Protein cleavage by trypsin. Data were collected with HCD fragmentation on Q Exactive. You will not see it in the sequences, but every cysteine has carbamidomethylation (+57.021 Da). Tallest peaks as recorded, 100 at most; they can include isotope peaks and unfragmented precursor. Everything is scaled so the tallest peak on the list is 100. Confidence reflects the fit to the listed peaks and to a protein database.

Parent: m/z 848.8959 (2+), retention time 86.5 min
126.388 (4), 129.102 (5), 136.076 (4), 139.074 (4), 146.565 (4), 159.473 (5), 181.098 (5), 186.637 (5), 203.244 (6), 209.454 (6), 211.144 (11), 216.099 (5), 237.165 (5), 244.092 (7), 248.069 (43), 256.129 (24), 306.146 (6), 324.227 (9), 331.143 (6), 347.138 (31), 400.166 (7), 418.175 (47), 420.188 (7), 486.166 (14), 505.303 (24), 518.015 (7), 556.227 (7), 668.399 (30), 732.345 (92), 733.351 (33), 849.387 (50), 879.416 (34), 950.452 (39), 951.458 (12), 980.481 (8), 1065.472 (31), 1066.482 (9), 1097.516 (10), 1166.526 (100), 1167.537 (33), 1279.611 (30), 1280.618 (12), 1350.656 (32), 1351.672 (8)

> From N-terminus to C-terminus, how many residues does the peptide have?
Peptide length = 15 residues.

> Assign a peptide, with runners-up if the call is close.
SCVAITDAFPQNMSR - 99%

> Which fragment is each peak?
y6 (732.345); y7 (879.416); y8 (950.452); y9 (1065.472); y10 (1166.526); y11 (1279.611); y12 (1350.656); b2 (248.069); b3 (347.138); b4 (418.175); b4-H2O (400.166); internal CVA (331.143); y6 13C (733.351); y8 13C (951.458); y9 13C (1066.482); y10 13C (1167.537); y11 13C (1280.618)

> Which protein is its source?
Plexin-B2 (Plxnb2, B2RXS4), residues 519 to 533 (not unique: other genes encoding it, 1).

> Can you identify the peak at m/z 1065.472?
You are looking at y9 at m/z 1065.472, which corresponds to the last 9 residues (DAFPQNMSR), charge 1+.

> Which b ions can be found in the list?
b2, b3 and b4.

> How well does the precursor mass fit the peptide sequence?
Computed m/z 848.8927, giving +3.8 ppm error.